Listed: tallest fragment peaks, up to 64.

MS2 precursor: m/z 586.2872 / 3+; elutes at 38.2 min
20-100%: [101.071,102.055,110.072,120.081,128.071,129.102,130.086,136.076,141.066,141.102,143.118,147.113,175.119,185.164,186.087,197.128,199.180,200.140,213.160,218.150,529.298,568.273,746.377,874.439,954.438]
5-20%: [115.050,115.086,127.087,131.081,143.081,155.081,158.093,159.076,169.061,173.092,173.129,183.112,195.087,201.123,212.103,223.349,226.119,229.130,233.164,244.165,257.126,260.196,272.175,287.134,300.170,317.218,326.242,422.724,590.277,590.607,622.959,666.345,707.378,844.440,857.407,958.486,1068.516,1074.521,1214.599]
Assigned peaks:
  147.113 y1
  218.150 y2
  317.218 y3
  529.298 y5
  954.438 y8
  1214.599 y10
  115.050 b2
  186.087 b3
  257.126 b4
  129.102 y1-H2O
  130.086 y1-NH3
  200.140 y2-H2O
  201.123 y2-NH3
  158.093 a3
  229.130 a4
  287.134 int. TGQ
  101.071 imm. Q
  110.072 imm. H
  120.081 imm. F
Putative IDs:
  GGAATGQFLC(+57.02)QHPDVAK	0.99
PTMs: carbamidomethylation on C10; Formula: C75H117N23O24S; Calculated monoisotopic mass: 1755.8363 Da; Cleavages seen: 9 of 16; From protein: 4-trimethylaminobutyraldehyde dehydrogenase (ALDH9A1, P49189); Location: 211-227; Taxon: Homo sapiens; Order taken from the database: T5-Q7, F8-L9, C10-H12, P13-D14

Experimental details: The sample is from Homo sapiens. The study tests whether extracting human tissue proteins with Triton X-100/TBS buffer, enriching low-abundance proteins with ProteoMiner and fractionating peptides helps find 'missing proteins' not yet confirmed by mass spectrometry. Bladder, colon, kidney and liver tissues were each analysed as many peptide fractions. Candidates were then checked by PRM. Experimental condition: material: liver tissue; method: LC-MS/MS, Q Exactive HF. Peptides were fragmented with HCD.